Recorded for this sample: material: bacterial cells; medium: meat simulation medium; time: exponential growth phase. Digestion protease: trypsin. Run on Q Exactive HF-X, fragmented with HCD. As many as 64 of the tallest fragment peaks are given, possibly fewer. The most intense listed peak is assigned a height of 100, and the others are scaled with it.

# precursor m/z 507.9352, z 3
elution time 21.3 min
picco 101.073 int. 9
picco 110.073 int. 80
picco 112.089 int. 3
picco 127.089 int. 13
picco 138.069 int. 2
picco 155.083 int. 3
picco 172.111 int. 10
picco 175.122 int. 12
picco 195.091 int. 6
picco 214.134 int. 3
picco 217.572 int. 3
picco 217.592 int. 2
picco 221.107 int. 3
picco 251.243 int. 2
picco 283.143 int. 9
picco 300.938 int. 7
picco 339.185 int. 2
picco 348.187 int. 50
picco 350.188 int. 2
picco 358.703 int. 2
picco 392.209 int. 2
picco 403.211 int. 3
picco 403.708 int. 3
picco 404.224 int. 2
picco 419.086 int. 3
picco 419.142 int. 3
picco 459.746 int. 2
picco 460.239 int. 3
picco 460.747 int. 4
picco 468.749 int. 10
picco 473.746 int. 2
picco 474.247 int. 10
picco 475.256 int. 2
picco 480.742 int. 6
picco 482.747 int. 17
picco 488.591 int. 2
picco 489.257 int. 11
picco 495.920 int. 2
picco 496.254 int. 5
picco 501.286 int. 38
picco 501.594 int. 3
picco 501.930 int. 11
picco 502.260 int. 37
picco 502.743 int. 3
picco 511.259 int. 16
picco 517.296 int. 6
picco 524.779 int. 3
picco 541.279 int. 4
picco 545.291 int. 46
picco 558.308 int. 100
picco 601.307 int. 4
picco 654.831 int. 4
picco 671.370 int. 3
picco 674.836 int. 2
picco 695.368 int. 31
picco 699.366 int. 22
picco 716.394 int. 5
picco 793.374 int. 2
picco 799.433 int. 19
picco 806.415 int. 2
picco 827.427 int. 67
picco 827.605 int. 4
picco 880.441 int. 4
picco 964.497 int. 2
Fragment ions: y1 +R at 175.122, y4 +PTQ at 501.286, y5 +G at 558.308, y6 +H at 695.368, y6++ at 348.187, y8 +GQ at 880.441, y9++ +P at 489.257, y10++ +A at 524.779, y12++ +PY at 654.831, b1 +[Carbamidomethyl]-R at 214.134, b3 +PY at 474.247, b4 +A at 545.291, b6 +PG at 699.366, b6++ at 350.188, b7 +Q at 827.427, b8 +H at 964.497, b8++ at 482.747, b9++ +G at 511.259, y5-NH3 at 541.279, y6-H2O++ at 339.185, y7-H2O++ at 403.211, y7-NH3++ at 403.708, y9-NH3++ at 480.742, b8-H2O++ at 473.746, b9-NH3++ at 502.743, b11-H2O++ at 601.307, a4 at 517.296, a6 at 671.370, a7 at 799.433, p-H2O+++ at 501.930, p-NH3+++ at 502.260, internal PG-CO at 127.089, internal PG at 155.083, internal HG at 195.091, internal PGQ at 283.143, immonium Q at 101.073, immonium H at 110.073, immonium R-NH3 at 112.089
Top candidate: [Carbamidomethyl]-RPYAPGQHGPTQR
Certainty: 80%
Alternative assignments: anything else - 20%